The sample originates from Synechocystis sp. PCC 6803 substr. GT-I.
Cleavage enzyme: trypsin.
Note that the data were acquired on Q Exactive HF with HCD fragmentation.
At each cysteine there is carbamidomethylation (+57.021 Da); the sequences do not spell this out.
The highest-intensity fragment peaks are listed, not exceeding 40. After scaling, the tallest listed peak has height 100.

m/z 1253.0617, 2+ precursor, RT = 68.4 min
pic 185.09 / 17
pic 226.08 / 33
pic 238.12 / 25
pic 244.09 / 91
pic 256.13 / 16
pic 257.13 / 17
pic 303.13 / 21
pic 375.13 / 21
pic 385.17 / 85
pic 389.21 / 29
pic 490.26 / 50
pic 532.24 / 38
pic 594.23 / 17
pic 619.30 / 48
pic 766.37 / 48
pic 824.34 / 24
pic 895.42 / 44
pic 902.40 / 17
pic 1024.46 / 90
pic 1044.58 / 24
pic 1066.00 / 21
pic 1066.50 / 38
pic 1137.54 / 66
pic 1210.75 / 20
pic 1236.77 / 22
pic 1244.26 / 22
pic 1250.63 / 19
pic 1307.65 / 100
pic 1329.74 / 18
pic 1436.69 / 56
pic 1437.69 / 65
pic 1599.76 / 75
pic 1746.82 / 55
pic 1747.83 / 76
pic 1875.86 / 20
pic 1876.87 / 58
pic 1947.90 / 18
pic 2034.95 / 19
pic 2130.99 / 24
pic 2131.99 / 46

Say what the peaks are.
y3 +NQK	389.21
y4 +T	490.26
y5 +E	619.30
y6 +F	766.37
y7 +E	895.42
y8 +E	1024.46
y9 +I	1137.54
y10 +L	1250.63
y11 +G	1307.65
y12 +E	1436.69
y13 +Y	1599.76
y14 +F	1746.82
y15 +E	1875.86
y18 +PSA	2130.99
y18++	1066.00
b2 +EN	244.09
b3 +M	375.13
b2-H2O	226.08
int PS	185.09
int PSA-H2O	238.12
int PSA	256.13
int PSAE	385.17
int PSAEF	532.24
y18++ isotope	1066.50
y12 isotope	1437.69
y14 isotope	1747.83
y18 isotope	2131.99

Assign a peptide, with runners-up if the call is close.
ENMPSAEFYEGLIEEFETNQK (confident)